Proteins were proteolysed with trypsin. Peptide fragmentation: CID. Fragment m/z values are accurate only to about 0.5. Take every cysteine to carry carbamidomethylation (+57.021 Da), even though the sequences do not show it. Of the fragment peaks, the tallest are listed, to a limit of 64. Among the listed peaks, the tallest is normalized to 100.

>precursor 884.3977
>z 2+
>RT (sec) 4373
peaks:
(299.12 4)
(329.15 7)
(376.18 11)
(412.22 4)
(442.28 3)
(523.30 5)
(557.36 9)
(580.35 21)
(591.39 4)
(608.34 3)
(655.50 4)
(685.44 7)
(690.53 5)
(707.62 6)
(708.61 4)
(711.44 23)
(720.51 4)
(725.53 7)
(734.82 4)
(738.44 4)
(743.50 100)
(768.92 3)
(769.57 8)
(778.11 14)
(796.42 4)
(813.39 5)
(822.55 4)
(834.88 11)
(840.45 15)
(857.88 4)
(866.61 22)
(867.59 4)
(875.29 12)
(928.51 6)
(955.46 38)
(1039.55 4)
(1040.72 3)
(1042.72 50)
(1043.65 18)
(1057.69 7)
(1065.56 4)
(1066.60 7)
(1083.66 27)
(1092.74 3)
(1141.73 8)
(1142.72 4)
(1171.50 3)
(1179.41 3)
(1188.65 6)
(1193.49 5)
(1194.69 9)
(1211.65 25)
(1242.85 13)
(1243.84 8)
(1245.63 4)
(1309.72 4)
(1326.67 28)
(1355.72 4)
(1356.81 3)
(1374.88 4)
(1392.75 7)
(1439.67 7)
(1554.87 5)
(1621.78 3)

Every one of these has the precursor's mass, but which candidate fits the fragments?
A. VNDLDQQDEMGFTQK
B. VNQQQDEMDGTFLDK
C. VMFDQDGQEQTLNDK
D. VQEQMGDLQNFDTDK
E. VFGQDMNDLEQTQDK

Answer: A

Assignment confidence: secure, 99%
Matched peaks: 376.18 (y3), 523.30 (y4), 580.35 (y5), 711.44 (y6), 840.45 (y7), 955.46 (y8), 1083.66 (y9), 1211.65 (y10), 1326.67 (y11), 1439.67 (y12), 720.51 (y12^2), 1554.87 (y13), 778.11 (y13^2), 834.88 (y14^2), 329.15 (b3), 442.28 (b4), 557.36 (b5), 685.44 (b6), 813.39 (b7), 928.51 (b8), 1188.65 (b10), 1245.63 (b11), 1392.75 (b12), 1621.78 (b14), 822.55 (y7-18), 1065.56 (y9-18), 1066.60 (y9-17), 1194.69 (y10-17), 1309.72 (y11-17), 796.42 (b7-17), 1039.55 (b9-18), 1171.50 (b10-17), 875.29 (prec-18^2)